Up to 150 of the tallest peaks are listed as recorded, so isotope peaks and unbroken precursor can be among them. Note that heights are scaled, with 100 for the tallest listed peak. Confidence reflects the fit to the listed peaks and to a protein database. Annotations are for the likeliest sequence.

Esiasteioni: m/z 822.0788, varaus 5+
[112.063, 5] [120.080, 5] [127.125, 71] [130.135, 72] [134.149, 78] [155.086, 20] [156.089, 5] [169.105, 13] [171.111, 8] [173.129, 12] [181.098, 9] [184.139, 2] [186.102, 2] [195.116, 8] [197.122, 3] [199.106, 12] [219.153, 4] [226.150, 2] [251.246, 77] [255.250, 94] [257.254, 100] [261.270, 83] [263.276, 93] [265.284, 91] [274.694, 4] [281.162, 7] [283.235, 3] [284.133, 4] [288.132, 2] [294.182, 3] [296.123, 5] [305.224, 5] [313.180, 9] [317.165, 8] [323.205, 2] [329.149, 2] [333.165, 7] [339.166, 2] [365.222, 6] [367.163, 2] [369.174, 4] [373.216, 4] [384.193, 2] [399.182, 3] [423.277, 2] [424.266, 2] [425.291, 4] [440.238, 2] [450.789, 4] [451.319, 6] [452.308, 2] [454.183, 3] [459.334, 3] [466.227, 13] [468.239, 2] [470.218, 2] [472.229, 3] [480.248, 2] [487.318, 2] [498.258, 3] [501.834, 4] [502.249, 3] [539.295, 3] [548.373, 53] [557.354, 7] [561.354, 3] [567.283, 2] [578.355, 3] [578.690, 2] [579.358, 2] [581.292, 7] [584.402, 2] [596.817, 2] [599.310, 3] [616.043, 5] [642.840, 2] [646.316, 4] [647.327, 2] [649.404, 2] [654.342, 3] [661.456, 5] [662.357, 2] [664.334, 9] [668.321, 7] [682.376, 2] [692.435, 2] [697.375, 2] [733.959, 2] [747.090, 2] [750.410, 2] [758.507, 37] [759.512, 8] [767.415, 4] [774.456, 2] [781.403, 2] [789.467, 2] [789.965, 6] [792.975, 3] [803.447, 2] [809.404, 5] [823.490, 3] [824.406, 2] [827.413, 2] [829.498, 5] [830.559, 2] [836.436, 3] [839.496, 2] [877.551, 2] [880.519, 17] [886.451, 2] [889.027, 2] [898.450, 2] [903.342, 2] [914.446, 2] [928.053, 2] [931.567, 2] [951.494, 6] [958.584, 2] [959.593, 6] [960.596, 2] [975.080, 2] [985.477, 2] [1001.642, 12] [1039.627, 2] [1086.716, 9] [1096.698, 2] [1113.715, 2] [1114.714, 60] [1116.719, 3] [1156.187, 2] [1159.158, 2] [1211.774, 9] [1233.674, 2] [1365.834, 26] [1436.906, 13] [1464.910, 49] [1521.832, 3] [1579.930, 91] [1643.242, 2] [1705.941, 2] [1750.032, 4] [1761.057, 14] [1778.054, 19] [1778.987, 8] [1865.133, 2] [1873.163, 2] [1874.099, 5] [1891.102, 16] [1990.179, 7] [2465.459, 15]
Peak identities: b9 = 1579.93 | reporter = 134.15 | reporter = 130.14 | reporter = 127.13 | b4 = 1114.71 | y2 = 548.37 | b8 = 1464.91 | y4 = 758.51 | b7 = 1365.83 | b11 = 1778.05 | b11-18^2 = 880.52 | b12 = 1891.10 | a8 = 1436.91 | int(PPGVD) = 466.23 | b3 = 1001.64 | a4 = 1086.72 | b5 = 1211.77 | y4 isotope = 759.51 | b13 = 1990.18 | y1 = 451.32 | b12-17 = 1874.10 | y3 = 661.46 | y2^2 = 274.69 | int(PGVD) = 369.17 | b2^2 = 450.79 | a11 = 1750.03 | int(PEGTL) = 498.26 | y6 = 958.58 | y7-18 = 1039.63 | b4-18 = 1096.70
Best hit: (+304.21)-K(+304.21)YTLPPGVDPTLVSSSLSPEGTLTVEAPLPK(+304.21), probable, 90%
Calculated mass: 4105.3384 Da | Precursor mass error: +4.7 ppm | Explained intensity: 42% | Cleavages seen: 15 of 30 | Observed mass: 4105.358 Da

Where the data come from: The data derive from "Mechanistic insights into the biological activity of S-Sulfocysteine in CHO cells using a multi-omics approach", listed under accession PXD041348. The specimen is from Cricetulus griseus. The sample: run type: fraction series; strain: CHO-K1 GS; material: cells; extract: tryptic peptides, high pH reversed-phase fraction; fraction: fraction 4. Protease: trypsin. Acquired on timsTOF Pro.